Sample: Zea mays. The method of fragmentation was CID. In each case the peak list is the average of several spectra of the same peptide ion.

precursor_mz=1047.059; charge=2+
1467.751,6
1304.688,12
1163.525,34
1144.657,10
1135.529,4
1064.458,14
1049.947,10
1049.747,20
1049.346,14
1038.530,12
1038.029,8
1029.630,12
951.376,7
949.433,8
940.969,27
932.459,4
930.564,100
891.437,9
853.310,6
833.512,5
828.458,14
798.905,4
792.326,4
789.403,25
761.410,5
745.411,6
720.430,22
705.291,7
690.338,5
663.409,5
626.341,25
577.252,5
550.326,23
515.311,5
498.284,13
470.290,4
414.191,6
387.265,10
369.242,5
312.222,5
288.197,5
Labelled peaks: y2 at 288.197; b3 at 312.222; b4 at 369.242; y3 at 387.265; int(VGEQ) at 414.191; a5 at 470.290; b5 at 498.284; y4 at 550.326; b6 at 626.341; y5 at 663.409; y6 at 720.430; a7 at 761.410; b7 at 789.403; y7 at 833.512; y15++ at 891.437; y8 at 930.564; y16-NH3++ at 932.459; y16++ at 940.969; b8 at 949.433; y9 at 1029.630; precursor-H2O++ at 1038.029; precursor-NH3++ at 1038.530; b9 at 1064.458; a10 at 1135.529; y10 at 1144.657; b10 at 1163.525; y11 at 1304.688; y12 at 1467.751
Proposed sequence: VIVGEQYC[Carbamidomethyl]DVPLGLYVIR
Chance of being right: 99%
Modified residues: carbamidomethylation on C8